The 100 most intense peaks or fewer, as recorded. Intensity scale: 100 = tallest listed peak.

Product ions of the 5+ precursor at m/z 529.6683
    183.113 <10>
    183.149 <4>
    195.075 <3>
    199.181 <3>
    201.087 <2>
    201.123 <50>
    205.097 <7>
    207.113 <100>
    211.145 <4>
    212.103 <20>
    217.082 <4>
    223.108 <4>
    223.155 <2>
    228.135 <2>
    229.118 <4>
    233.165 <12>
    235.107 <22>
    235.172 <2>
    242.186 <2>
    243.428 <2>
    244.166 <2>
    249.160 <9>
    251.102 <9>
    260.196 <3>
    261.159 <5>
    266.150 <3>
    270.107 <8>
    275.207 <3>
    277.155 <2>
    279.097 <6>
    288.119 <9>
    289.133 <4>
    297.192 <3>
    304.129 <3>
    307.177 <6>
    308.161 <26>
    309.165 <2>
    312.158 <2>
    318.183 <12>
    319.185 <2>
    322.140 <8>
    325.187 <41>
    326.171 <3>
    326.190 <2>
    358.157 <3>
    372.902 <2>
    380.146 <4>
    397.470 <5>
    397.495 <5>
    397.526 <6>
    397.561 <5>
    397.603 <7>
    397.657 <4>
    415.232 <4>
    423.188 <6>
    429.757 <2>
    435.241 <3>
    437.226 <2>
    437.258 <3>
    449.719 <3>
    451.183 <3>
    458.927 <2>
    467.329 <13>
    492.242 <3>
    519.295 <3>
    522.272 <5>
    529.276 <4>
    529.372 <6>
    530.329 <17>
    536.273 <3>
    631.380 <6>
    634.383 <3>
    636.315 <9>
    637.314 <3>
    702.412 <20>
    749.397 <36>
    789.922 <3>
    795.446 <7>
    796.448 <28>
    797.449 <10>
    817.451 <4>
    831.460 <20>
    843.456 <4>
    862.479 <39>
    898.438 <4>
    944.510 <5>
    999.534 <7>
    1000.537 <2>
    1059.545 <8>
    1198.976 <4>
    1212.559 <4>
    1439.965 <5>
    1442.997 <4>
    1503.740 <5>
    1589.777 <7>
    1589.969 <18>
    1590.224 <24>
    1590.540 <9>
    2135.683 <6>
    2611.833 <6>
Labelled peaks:
y2 275.207
y3 435.241
y4 522.272
y5 636.315
y6 749.397
y7 862.479
y8 999.534
b2 235.107
b3 322.140
b3-18 304.129
a2 207.113
internal ATD-18 270.107
internal ATD 288.119
internal TDY 380.146
internal ATDY 451.183
y5+i 637.314
y8+i 1000.537
Peptide candidates: {"AYSLATDYLKDEQFHLLNSC(cam)KK": 0.90}
Chemical formula: C118H182N30O37S | Calculated mass: 2643.3003 Da | Precursor mass error: +1.8 ppm | Intensity explained: 31% | Bond coverage: 9 of 21 | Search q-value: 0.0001 | Order not shown by the fragments: A1-Y2, L4-F14

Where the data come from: The sample analysed here came from Schistosoma mansoni. Experimental condition: material: esophageal fragment; time: adult, 45 days after mouse infection. The protease used was trypsin.